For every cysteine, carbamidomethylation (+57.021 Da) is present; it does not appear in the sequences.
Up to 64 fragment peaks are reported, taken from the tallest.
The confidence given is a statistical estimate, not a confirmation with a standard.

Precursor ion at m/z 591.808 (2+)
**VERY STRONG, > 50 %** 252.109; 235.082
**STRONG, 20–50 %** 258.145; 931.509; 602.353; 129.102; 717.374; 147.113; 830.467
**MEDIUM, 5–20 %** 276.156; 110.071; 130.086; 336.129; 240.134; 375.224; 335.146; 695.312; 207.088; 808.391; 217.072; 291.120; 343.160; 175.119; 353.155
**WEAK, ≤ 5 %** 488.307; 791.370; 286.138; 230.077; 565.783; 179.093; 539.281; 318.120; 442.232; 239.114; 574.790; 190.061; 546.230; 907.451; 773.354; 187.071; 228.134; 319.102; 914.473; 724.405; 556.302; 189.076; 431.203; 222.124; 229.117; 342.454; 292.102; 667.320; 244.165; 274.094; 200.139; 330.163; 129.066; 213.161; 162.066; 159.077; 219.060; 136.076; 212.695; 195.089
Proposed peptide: NHTLN[Deamidated]NLVEK
Match confidence: high
Modified residues: deamidation on N5; Formula: C50H83N15O18; Protein: E3 ubiquitin-protein ligase TRIM35 (TRIM35, Q9UPQ4); Protein positions: 72-81; Taxon: Homo sapiens; Neutral mass: 1181.601 Da
Interpreted peaks:
- y1, 147.113
- y2, 276.156
- y3, 375.224
- y4, 488.307
- y5, 602.353
- y6, 717.374
- y7, 830.467
- y8, 931.509
- b2, 252.109
- b3, 353.155
- b6, 695.312
- b7, 808.391
- b8, 907.451
- y1-H2O, 129.102
- y1-NH3, 130.086
- y2-H2O, 258.145
- y8-NH3, 914.473
- b2-NH3, 235.082
- b3-H2O, 335.146
- b3-NH3, 336.129
- b7-NH3, 791.370
- internal NL-CO, 200.139
- internal LV, 213.161
- internal NL, 228.134
- internal LN[Deamidated], 229.117
- internal N[Deamidated]N, 230.077
- internal HT, 239.114
- internal TLN[Deamidated], 330.163
- internal LN[Deamidated]N, 343.160
- internal N[Deamidated]NLV, 442.232
- H immonium, 110.071

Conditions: The material is from Homo sapiens. Ion dissociation was performed by HCD.